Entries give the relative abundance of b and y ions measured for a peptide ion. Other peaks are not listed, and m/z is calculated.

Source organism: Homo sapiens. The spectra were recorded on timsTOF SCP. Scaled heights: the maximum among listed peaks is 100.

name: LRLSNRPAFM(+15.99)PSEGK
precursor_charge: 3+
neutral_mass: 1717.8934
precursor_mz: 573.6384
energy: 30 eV
mass_to_charge: [333.177,370.730,420.209,454.775,470.309,517.262,528.309,584.351,601.827,693.869,725.361,758.390,786.901,811.365]
ab: [70.7,75.4,41.3,76.0,35.3,52.1,80.2,39.5,49.1,100.0,86.2,88.6,74.9,35.3]
assignment: ["y3","b6(2+)","y4","b8(2+)","b4","y5","b9(2+)","b5","b10(2+)","b12(2+)","y13(2+)","b13(2+)","b14(2+)","y7"]

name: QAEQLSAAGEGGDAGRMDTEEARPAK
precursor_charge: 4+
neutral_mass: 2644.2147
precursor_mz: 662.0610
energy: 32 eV
mass_to_charge: [329.146,451.241,457.204,542.341,570.288,728.357,773.868,799.394,800.426,802.378,830.889,923.921,959.440,1042.480]
ab: [66.2,64.3,65.6,27.8,23.8,32.4,71.5,36.4,40.4,100.0,68.2,67.5,47.7,28.5]
assignment: ["b3","y8(2+)","b4","y5","b5","b7","y14(2+)","b8","y7","y15(2+)","y16(2+)","y18(2+)","y19(2+)","b11"]

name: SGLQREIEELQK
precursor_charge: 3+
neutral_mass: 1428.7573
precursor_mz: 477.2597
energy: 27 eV
mass_to_charge: [258.145,275.171,336.177,380.216,388.255,517.298,522.788,578.304,586.817,643.359,646.341,671.347,671.870,759.425,784.431,888.467,1042.516]
ab: [21.7,31.2,63.6,46.7,35.3,43.4,40.8,33.8,100.0,68.8,37.9,17.3,51.1,29.8,22.1,35.7,18.0]
assignment: ["b3","y2","b6(2+)","y6(2+)","y3","y4","y8(2+)","b10(2+)","y9(2+)","y10(2+)","y5","b6","y11(2+)","y6","b7","y7","b9"]

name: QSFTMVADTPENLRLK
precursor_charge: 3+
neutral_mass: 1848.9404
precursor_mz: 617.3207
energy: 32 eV
mass_to_charge: [260.197,363.166,416.298,435.264,464.214,485.788,529.382,543.301,578.820,595.254,628.354,643.425,693.874,694.323,744.398,772.468,817.932,852.425,861.448,869.520,880.387,970.568,1085.595,1156.632,1255.700]
ab: [35.1,35.4,18.6,100.0,15.3,100.0,88.3,33.9,73.6,9.9,45.7,17.7,32.7,23.4,30.6,17.4,23.7,21.3,50.1,46.6,27.6,18.0,17.4,33.0,14.4]
assignment: ["y2","b3","y3","y7(2+)","b4","y8(2+)","y4","y9(2+)","y10(2+)","b5","y11(2+)","y5","y12(2+)","b6","y13(2+)","y6","y14(2+)","b15(2+)","y15(2+)","y7","b8","y8","y9","y10","y11"]

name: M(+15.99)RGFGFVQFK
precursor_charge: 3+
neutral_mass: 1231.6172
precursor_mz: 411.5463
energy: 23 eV
mass_to_charge: [294.181,334.692,361.165,422.240,508.234,521.308,565.255,668.377,712.324,725.398]
ab: [32.1,100.0,40.3,41.8,73.1,91.8,58.9,41.0,40.3,64.2]
assignment: ["y2","y5(2+)","b3","y3","b4","y4","b5","y5","b6","y6"]

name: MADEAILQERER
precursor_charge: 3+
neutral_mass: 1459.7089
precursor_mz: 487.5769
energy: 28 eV
mass_to_charge: [359.186,460.263,472.270,507.788,572.309,629.823,665.341,830.448,943.532]
ab: [50.8,41.4,99.2,90.6,83.6,65.6,100.0,51.6,19.5]
assignment: ["y5(2+)","y3","y7(2+)","y8(2+)","y9(2+)","y10(2+)","y11(2+)","y6","y7"]

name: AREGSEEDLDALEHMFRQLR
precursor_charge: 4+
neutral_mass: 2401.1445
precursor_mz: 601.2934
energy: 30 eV
mass_to_charge: [288.203,315.646,357.188,360.219,380.167,414.210,416.262,425.739,437.680,494.269,501.242,551.736,558.790,587.255,615.332,630.284,650.851,708.364,719.431,759.327,764.906,822.420,850.472,874.354,886.941]
ab: [47.4,61.2,31.9,63.8,44.4,34.9,19.0,56.4,52.1,57.3,31.9,57.8,47.4,46.1,100.0,64.6,73.3,42.2,34.9,32.3,31.9,45.3,33.6,56.9,42.2]
assignment: ["y2","b6(2+)","b3","y5(2+)","b7(2+)","b4","y3","y6(2+)","b8(2+)","y7(2+)","b5","b10(2+)","y8(2+)","b11(2+)","y9(2+)","b6","y10(2+)","y11(2+)","y5","b7","y12(2+)","y13(2+)","y6","b8","y14(2+)"]

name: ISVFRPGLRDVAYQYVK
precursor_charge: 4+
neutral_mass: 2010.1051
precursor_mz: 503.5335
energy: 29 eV
mass_to_charge: [246.181,409.245,537.303,571.304,571.327,603.361,656.356,656.380,700.366,700.414,704.883,771.404,782.933,870.472,985.499]
ab: [49.1,82.2,83.9,74.6,72.0,89.8,69.5,83.9,47.5,38.1,98.3,60.2,100.0,25.4,44.9]
assignment: ["y2","y3","y4","y9(2+)","b10(2+)","b5","y11(2+)","b12(2+)","y5","b6","y12(2+)","y6","y13(2+)","y7","y8"]

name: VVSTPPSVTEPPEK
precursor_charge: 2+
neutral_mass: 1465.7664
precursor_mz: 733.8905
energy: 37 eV
mass_to_charge: [286.176,387.224,470.261,484.277,599.304,668.361,700.351,799.420,983.504,1080.557,1181.605,1268.637]
ab: [86.6,48.2,100.0,56.2,79.4,46.4,37.5,58.1,68.8,66.9,83.1,79.4]
assignment: ["b3","b4","y4","b5","y5","b7","y6","y7","y9","y10","y11","y12"]

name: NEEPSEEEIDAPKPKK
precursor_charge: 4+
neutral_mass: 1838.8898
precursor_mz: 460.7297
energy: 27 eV
mass_to_charge: [244.093,275.208,299.208,334.726,372.261,373.135,392.240,448.782,470.188,500.355,513.303,557.220,577.824,597.408,642.346,668.445,685.862,686.263,783.472,896.556,1025.599]
ab: [56.4,44.6,61.6,100.0,37.5,57.3,56.9,40.7,24.2,31.3,52.6,38.9,12.3,50.2,63.5,25.1,47.9,34.6,44.6,18.0,18.5]
assignment: ["b2","y2","y5(2+)","y6(2+)","y3","b3","y7(2+)","y8(2+)","b4","y4","y9(2+)","b5","y10(2+)","y5","y11(2+)","y6","y12(2+)","b6","y7","y8","y9"]

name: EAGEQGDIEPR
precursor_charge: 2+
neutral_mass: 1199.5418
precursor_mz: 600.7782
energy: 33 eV
mass_to_charge: [258.108,272.172,387.151,401.214,514.298,515.210,572.231,629.325,686.347,814.405,943.448,1000.469]
ab: [21.0,31.1,20.8,26.3,30.4,13.2,16.5,19.9,100.0,26.3,7.6,10.0]
assignment: ["b3","y2","b4","y3","y4","b5","b6","y5","y6","y7","y8","y9"]

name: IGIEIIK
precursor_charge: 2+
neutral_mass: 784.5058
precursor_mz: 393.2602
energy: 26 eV
mass_to_charge: [260.197,284.197,373.281,413.239,502.324,526.324,615.408,639.408,672.429]
ab: [9.3,5.2,28.7,29.7,23.0,10.8,8.5,3.0,100.0]
assignment: ["y2","b3","y3","b4","y4","b5","y5","b6","y6"]

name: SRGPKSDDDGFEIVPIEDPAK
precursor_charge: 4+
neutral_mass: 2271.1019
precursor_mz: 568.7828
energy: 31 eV
mass_to_charge: [218.150,244.140,315.203,385.208,422.201,430.230,434.742,479.715,508.226,526.310,559.272,581.760,613.342,646.281,672.356,702.823,728.369,769.409,843.396,868.477,958.422,1015.444,1110.604,1291.555]
ab: [60.3,12.5,97.6,43.7,32.0,40.1,47.4,40.5,50.2,55.9,62.0,100.0,38.1,85.4,43.7,38.1,19.0,70.0,30.4,44.5,19.0,34.0,23.1,22.7]
assignment: ["y2","b2","y3","y7(2+)","b8(2+)","y4","y8(2+)","b9(2+)","b10(2+)","b5","y5","b11(2+)","b6","b12(2+)","y6","b13(2+)","b7","y7","b8","y8","b9","b10","y10","b12"]